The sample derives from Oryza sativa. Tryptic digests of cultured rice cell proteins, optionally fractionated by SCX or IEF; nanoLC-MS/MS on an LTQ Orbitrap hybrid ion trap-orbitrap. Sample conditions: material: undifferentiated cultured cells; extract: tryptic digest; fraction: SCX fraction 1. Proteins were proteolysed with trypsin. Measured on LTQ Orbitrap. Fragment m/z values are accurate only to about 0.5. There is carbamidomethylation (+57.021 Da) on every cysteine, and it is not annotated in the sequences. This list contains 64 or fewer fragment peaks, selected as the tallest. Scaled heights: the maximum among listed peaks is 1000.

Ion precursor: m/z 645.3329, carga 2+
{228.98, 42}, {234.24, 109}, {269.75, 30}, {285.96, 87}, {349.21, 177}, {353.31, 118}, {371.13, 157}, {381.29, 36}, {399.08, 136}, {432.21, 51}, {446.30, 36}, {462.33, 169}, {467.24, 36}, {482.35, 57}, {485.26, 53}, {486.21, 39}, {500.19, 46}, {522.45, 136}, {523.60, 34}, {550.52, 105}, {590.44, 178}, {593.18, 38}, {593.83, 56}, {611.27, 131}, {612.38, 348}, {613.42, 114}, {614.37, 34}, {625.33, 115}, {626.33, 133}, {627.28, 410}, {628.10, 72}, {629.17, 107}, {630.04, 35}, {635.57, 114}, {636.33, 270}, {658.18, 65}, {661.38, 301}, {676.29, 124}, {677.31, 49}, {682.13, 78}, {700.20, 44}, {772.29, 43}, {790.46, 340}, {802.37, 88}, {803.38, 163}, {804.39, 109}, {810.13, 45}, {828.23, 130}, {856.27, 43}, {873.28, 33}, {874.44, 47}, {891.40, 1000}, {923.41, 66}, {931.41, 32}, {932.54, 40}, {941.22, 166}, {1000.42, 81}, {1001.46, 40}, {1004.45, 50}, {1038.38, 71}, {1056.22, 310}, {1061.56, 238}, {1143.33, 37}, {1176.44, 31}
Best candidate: LDGLTEAQIDSK
Confidence: 0.99
Alternative assignments: n/a
Chemical formula: C54H92N14O22
Calculated mass: 1288.6511 Da
Species: Oryza sativa
Order taken from the database: L1-D2, S11-K12
Peak identities:
228.98 b2
234.24 y2
285.96 b3
349.21 y3
371.13 a4
381.29 b4-H2O
399.08 b4
446.30 y8^2
462.33 y4
482.35 b5-H2O
500.19 b5
522.45 y10-H2O^2
590.44 y5
611.27 b6-H2O
629.17 b6
630.04 b6 13C
636.33 prec-H2O^2
661.38 y6
700.20 b7
772.29 y7-H2O
790.46 y7
828.23 b8
874.44 y8-NH3
891.40 y8
923.41 b9-H2O
1004.45 y9
1038.38 b10-H2O
1061.56 y10